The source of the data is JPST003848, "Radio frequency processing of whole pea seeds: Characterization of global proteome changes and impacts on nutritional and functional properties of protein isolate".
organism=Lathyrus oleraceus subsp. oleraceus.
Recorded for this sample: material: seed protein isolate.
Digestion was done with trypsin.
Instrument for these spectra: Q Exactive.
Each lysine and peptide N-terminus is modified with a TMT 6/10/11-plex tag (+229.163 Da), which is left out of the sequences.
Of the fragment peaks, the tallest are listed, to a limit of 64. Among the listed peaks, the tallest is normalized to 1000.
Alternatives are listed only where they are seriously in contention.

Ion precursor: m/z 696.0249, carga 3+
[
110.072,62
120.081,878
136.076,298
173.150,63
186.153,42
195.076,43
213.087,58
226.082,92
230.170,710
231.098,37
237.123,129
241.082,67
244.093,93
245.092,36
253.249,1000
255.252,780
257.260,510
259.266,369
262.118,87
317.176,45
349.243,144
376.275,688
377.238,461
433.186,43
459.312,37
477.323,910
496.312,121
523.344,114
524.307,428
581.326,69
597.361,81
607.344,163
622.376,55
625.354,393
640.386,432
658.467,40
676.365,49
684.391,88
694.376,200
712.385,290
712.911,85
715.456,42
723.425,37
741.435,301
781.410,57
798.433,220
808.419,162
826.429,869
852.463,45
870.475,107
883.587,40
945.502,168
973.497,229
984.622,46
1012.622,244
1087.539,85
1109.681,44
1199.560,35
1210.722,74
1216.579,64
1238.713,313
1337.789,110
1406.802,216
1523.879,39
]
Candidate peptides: {"FFTSNFNEETYTK": 0.99}
Modified residues: only the fixed ones
Chemical formula: C91[13C]8H142N18[15N]2O29
Intensity explained: 66%
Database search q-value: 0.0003
Precursor neutral mass: 2085.053 Da
Stretches of unproven order: none
Assignments: 477.323: y2; 120.081: imm(F); 826.429: b5; 230.170: whole tag; 376.275: y1; 377.238: b1; 640.386: y3; 524.307: b2; 625.354: b3; 741.435: y4; 136.076: imm(Y); 712.385: b4; 973.497: b6; 798.433: a5; 694.376: b4-H2O; 945.502: a6; 607.344: b3-H2O; 808.419: b5-H2O; 349.243: a1; 496.312: a2; 870.475: y5; 244.093: NE internal; 226.082: NE-H2O internal; 684.391: a4; 262.118: NF internal; 1087.539: b7; 597.361: a3; 1216.579: b8; 213.087: ET-H2O internal; 622.376: y3-H2O; 852.463: y5-H2O; 459.312: y2-H2O; 231.098: ET internal; 723.425: y4-H2O; 1199.560: b8-NH3